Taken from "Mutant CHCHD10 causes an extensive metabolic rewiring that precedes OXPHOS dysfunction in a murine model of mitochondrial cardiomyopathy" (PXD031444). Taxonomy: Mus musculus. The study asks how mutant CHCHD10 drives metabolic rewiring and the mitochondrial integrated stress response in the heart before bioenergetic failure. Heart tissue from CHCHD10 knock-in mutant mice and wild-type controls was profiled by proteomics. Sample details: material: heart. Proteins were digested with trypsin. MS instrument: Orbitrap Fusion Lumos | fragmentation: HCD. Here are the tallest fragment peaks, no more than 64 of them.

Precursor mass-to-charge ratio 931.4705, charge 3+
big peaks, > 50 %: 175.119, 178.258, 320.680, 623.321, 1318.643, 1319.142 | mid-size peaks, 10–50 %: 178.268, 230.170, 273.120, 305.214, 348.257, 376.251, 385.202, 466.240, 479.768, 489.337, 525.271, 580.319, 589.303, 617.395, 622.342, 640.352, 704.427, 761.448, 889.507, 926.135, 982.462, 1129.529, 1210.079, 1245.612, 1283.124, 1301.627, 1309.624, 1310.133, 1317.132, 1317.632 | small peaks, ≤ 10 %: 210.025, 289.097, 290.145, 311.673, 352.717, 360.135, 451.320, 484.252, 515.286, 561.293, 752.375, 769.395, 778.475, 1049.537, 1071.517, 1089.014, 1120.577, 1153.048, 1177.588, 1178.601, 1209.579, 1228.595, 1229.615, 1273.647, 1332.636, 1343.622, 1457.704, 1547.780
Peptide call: [TMTpro]-ALQSGQC[Carbamidomethyl]AGAALDVFTEEPPRDR (secure)
Modified residues: a TMTpro tag on the N-terminus and carbamidomethylation on C7
Calculated monoisotopic mass: 2791.3884 Da
Error: +0.5 ppm
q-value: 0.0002
Observed mass: 2791.390 Da
Order not fixed by the main ion series: A10-D13, V14-E17, P19-R21
Ion assignments: 175.119 -> y1, 273.120 -> y2-NH3, 289.097 -> internal QC[Carbamidomethyl], 290.145 -> y2, 305.214 -> whole tag, 311.673 -> y5-H2O 2+, 320.680 -> y5 2+, 348.257 -> a1, 360.135 -> internal QC[Carbamidomethyl]A, 376.251 -> b1, 385.202 -> y6 2+, 466.240 -> internal PPRD, 489.337 -> b2, 617.395 -> b3, 622.342 -> y5-H2O, 623.321 -> y10 2+, 640.352 -> y5, 704.427 -> b4, 752.375 -> y6-NH3, 761.448 -> b5, 769.395 -> y6, 889.507 -> b6, 982.462 -> y8-NH3, 1049.537 -> b7, 1120.577 -> b8, 1129.529 -> y9-NH3, 1177.588 -> b9, 1178.601 -> b9 isotope, 1228.595 -> y10-NH3, 1245.612 -> y10, 1343.622 -> y11-NH3, 1547.780 -> b13